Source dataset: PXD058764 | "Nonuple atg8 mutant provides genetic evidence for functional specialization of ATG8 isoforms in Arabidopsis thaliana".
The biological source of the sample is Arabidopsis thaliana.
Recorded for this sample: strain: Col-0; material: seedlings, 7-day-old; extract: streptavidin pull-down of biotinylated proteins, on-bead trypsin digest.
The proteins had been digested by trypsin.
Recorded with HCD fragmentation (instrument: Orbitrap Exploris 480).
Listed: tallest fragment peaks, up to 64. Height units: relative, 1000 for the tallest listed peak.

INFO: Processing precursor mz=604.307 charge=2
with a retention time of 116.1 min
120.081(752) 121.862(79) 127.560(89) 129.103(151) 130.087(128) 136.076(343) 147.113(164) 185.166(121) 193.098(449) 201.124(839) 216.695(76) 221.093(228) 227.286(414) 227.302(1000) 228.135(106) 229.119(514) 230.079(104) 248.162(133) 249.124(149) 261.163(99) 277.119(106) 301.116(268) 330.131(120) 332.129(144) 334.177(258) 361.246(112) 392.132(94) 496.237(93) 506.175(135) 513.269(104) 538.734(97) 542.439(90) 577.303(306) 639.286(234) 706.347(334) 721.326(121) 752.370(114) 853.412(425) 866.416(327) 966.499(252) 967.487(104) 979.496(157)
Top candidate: DLLNLC[Methylthio]EITK (very high)
Explained intensity: 31%
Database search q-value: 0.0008
Protein match: Protein EXPORTIN 1A (XPO1, Q9SMV6)
Protein positions: 526-535
Species: Arabidopsis thaliana
Residues the ladder does not order: D1-L2, C6-E7
Peak annotations: y1 (147.11) | y2 (248.16) | y3 (361.25) | y5 (639.29) | y6 (752.37) | y7 (866.42) | y8 (979.50) | b2 (229.12) | y1-18 (129.10) | y1-17 (130.09) | a2 (201.12) | int LC[Methylthio]E (392.13) | int NLC[Methylthio]E (506.18)